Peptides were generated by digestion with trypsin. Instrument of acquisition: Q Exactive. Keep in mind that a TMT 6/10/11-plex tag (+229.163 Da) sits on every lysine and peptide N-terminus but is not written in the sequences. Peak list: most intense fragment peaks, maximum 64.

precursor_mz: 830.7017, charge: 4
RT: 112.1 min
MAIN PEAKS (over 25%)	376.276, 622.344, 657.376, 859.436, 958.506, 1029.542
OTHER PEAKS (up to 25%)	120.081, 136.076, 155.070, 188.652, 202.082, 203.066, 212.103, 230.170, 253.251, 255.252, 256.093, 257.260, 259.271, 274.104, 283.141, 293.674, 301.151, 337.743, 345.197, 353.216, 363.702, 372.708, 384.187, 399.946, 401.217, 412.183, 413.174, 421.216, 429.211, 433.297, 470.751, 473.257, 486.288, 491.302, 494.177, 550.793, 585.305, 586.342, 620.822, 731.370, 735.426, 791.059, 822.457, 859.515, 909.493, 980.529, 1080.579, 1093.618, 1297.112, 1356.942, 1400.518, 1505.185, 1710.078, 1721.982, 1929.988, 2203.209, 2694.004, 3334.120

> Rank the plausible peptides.
N[+0.9840]AGIASDVAASALVGASNVVGTAIASSLMDK
ID confidence: 98%

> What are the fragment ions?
[(202.08, "int. SN"), (203.07, "int. SD"), (230.17, "intact tag"), (256.09, "int. ASD-18"), (274.10, "int. ASD"), (283.14, "int. SNV-18"), (301.15, "int. SNV"), (345.20, "b1"), (376.28, "y1"), (473.26, "b3"), (491.30, "y2"), (586.34, "b4"), (622.34, "y3"), (657.38, "b5"), (735.43, "y4"), (822.46, "y5"), (859.44, "b7"), (909.49, "y6"), (958.51, "b8"), (980.53, "y7"), (1029.54, "b9"), (1093.62, "y8")]